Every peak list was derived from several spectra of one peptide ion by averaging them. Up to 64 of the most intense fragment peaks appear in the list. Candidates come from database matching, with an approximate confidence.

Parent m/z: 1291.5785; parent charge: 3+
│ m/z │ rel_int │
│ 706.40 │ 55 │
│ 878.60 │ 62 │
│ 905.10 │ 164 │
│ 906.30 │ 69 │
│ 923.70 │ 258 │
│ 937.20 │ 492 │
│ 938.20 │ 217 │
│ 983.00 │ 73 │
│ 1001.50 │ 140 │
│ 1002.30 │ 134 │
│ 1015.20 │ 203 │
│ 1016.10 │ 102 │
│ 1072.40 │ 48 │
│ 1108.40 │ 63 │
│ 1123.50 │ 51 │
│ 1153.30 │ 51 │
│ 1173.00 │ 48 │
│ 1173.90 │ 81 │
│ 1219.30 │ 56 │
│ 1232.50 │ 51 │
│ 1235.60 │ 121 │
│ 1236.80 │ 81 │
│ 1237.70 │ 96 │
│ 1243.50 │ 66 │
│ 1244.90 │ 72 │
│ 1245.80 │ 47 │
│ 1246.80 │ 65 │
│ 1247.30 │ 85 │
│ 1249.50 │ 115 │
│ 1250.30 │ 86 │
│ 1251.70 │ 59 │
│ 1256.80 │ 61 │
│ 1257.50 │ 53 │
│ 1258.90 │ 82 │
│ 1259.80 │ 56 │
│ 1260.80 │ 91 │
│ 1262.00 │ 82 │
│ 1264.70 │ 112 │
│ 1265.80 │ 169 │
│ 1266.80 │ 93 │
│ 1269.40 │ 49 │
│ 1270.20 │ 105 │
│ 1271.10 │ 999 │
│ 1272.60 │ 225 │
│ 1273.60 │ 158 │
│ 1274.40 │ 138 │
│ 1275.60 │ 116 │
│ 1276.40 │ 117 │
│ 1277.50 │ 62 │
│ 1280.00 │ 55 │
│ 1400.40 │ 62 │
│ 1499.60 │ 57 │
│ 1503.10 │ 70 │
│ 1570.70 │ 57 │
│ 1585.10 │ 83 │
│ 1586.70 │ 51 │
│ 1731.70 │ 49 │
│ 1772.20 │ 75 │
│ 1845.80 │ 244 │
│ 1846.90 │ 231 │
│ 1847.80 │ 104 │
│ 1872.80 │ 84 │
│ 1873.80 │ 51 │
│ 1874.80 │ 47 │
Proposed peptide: AFITHSGSHGIYEGIC[+57.0215]NGVPM[+15.9949]VM[+15.9949]M[+15.9949]PLFGDQMDNAK (high, 85%)
Modifications: carbamidomethylation on C16, oxidation on M21, oxidation on M23 and oxidation on M24
Residues whose order the peaks leave open: A1-I11, Y12-I15, C16-N17, G18-V19, P20-M24, P25-D29, Q30-K35
Peak assignments:
937.20: y16++
1015.20: y18++
1235.60: y11
1872.80: y16
1108.40: b11
1570.70: b15
706.40: y6
1873.80: y16 isotope

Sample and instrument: Derived from Rattus norvegicus. Peptide fragmentation: CID. Fragments were measured at unit resolution, so match them within 0.5 m/z.